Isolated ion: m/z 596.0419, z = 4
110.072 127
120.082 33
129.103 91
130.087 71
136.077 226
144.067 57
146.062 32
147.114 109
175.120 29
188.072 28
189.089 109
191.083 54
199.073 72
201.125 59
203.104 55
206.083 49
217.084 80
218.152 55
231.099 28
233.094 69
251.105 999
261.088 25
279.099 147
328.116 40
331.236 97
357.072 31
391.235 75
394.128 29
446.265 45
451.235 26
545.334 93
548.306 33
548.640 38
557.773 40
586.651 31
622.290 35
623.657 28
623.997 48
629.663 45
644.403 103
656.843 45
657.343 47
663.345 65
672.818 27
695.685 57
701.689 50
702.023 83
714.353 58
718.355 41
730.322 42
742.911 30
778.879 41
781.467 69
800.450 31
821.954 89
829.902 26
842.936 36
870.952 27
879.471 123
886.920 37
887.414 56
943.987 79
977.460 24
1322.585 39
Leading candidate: DYDTEDGTGVRDYIHVVDLAK
Assignment confidence: 0.99
Lower-ranked matches: n/a
Modified residues: none; Chemical formula: C103H157N27O38; Calculated mass: 2380.1183 Da; Precursor error: +8.5 ppm; Bond coverage: 12 of 20; From protein: UDP-glucose 4-epimerase (GALE, Q14376); Protein's organism: Homo sapiens
Explained peaks:
110.072: imm H
129.103: y1-H2O
130.087: y1-NH3
136.077: imm Y
147.114: y1
189.089: int DT-CO
199.073: int DT-H2O
201.125: y2-NH3
203.104: int TE-CO
217.084: int DT
218.152: y2
231.099: int TE
251.105: a2
261.088: b2-H2O
279.099: b2
331.236: y3
391.235: y7²⁺
394.128: b3
446.265: y4
451.235: int HVVD
545.334: y5
548.306: y15³⁺
548.640: y15³⁺+i
586.651: y16³⁺
629.663: y17³⁺
644.403: y6
663.345: y18³⁺
701.689: y19³⁺
702.023: y19³⁺+i
781.467: y7
821.954: y15²⁺
870.952: y16-NH3²⁺
879.471: y16²⁺
943.987: y17²⁺

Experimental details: Species of origin: Homo sapiens. The fragments were produced by HCD.